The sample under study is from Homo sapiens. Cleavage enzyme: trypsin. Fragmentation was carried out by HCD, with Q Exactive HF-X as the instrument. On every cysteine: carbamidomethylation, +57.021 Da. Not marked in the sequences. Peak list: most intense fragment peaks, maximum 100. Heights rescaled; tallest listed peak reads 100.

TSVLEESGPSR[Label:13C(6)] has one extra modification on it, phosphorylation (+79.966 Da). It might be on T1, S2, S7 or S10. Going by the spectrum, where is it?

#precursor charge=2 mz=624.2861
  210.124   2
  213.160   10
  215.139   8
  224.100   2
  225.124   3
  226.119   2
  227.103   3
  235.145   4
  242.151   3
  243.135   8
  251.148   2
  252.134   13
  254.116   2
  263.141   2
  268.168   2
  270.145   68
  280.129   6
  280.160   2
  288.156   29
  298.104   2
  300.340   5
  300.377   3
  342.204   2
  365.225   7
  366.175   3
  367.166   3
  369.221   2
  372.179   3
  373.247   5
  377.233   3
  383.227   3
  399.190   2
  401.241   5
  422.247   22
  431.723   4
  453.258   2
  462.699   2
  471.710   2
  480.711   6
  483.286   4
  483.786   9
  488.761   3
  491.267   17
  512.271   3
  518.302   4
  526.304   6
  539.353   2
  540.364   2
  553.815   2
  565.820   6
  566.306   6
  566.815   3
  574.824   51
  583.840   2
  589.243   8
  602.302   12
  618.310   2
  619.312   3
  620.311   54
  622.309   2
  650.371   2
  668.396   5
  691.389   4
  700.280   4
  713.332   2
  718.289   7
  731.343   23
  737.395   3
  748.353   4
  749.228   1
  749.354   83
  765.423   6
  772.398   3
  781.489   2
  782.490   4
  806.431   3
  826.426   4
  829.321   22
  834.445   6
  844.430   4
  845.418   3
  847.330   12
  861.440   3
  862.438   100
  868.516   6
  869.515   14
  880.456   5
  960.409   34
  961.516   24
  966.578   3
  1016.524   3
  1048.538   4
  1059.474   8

TSVLEES[Phospho]GPSR[Label:13C(6)], with S7 as the site. The fragment evidence, y2 at 268.168, y3 at 365.225 and y4 at 422.247, agrees with S7 but not with S10. Looking at b3 at 288.156, y7 at 847.330 and y8 at 960.409, the match is with S7, not with S2. The fragment evidence, b3 at 288.156, y7 at 847.330 and y8 at 960.409, agrees with S7 but not with T1.

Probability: 99%
Ions assigned: 213.160 (internal VL) | 215.139 (internal LE-CO) | 225.124 (internal LE-H2O) | 243.135 (internal LE) | 251.148 (y2-NH3) | 268.168 (y2) | 270.145 (b3-H2O) | 288.156 (b3) | 342.204 (internal VLE) | 365.225 (y3) | 372.179 (internal LEE) | 373.247 (a4) | 383.227 (b4-H2O) | 401.241 (b4) | 422.247 (y4) | 431.723 (y8-H3PO4 2+) | 471.710 (y8-H2O 2+) | 480.711 (y8 2+) | 491.267 (y5-H3PO4) | 512.271 (b5-H2O) | 589.243 (y5) | 620.311 (y6-H3PO4) | 700.280 (y6-H2O) | 718.289 (y6) | 749.354 (y7-H3PO4) | 829.321 (y7-H2O) | 847.330 (y7) | 862.438 (y8-H3PO4) | 960.409 (y8) | 961.516 (y9-H3PO4) | 1048.538 (y10-H3PO4) | 1059.474 (y9)